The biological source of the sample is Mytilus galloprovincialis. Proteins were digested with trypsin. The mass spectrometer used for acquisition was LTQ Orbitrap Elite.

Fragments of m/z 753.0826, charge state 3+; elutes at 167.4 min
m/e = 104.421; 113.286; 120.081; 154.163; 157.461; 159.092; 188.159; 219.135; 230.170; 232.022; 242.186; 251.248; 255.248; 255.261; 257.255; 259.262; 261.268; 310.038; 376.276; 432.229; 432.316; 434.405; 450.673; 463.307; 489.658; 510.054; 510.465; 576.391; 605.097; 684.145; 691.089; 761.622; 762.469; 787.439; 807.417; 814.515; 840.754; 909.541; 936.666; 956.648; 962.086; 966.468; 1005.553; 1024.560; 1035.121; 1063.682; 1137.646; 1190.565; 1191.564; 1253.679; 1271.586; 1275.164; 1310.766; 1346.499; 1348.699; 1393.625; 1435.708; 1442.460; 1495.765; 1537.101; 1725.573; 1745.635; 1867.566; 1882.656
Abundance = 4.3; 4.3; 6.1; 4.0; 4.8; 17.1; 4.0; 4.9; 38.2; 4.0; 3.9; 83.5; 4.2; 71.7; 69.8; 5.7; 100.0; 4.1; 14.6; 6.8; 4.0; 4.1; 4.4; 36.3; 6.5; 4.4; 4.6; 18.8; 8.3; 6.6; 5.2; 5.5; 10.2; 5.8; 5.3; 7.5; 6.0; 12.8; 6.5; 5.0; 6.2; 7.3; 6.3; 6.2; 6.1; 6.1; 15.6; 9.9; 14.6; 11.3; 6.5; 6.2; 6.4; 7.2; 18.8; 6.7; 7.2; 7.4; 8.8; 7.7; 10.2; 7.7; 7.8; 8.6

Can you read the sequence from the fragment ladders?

With m/z 753.0826 and charge 3+, the precursor has a neutral mass of 2256.226 Da.

We read the y series from the C-terminus, starting from water plus a proton (19.018):
y1 376.276: +357.258 = K(+229.16)
y2 463.307: +87.031 = S
y3 576.391: +113.084 = L/I
y4 762.469: +186.078 = W
y5 909.541: +147.072 = F
y6 1024.560: +115.019 = D
y7 1137.646: +113.086 = L/I
From: last y ion; to: whole peptide (MH+); difference: 1119.59 = an open gap

b-ion series, N-terminus onward, starting at 1.007 (a proton):
b2 432.229: +431.222 = maybe A + M, or D + S, after taking off the terminal +229.16; order not shown
b 1005.553: +573.324 = an open gap
b 1348.699: +343.146 = an open gap
b 1495.765: +147.066 = F

The complement of y 1137.646 lies 115.04 from b 1005.553: D

Partial sequence: <431.222><573.324>DLDFWLSK(+229.16). Leu and Ile weigh the same, so both are written L.

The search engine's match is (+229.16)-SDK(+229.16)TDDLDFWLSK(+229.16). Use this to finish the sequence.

431.222 Da is (+229.16)-SD, whose residues add up to 431.222.
573.324 Da is K(+229.16)TD, whose residues add up to 573.333.
Total: 2256.225 Da calculated, 2256.226 Da from the precursor.

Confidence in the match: high, 99%
Interpreted peaks: imm(F) at 120.081 | imm(W) at 159.092 | intact tag at 230.170 | y1 at 376.276 | b2 at 432.229 | y2 at 463.307 | y3 at 576.391 | y4 at 762.469 | y5 at 909.541 | b5 at 1005.553 | y6 at 1024.560 | y7 at 1137.646 | b8 at 1348.699 | b9 at 1495.765